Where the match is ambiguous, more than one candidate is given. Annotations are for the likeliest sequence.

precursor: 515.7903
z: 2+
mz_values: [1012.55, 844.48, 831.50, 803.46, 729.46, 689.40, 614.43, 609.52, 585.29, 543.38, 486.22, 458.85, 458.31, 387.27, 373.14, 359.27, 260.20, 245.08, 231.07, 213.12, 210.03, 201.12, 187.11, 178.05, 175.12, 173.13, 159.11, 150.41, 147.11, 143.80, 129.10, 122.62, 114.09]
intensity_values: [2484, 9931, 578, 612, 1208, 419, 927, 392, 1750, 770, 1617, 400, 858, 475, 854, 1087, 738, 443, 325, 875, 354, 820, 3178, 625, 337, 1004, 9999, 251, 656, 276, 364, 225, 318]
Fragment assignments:
147.11 y1
260.20 y2
359.27 y3
543.38 y5
614.43 y6
729.46 y7
844.48 y8
187.11 b2
129.10 y1-H2O
159.11 a2
373.14 internal DDAA
Likeliest peptide: SVDDAAIVIK
Confidence: 99%
Other contenders: n/a
Matched intensity: 66%
Bond coverage: 7 of 9
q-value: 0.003
Protein: Interleukin enhancer-binding factor 3 (ILF3, Q12906)
Species: Homo sapiens
Precursor neutral mass: 1029.566 Da
Residues whose order the peaks leave open: S1-V2, A6-I7

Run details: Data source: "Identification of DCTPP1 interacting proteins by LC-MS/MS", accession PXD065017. This sample is of Homo sapiens origin. The protein sample was treated with trypsin for digestion. Mass spectrometer: Orbitrap Eclipse. Peaks come from MaxQuant's processed lists, in which most multiply charged fragments are given as 1+.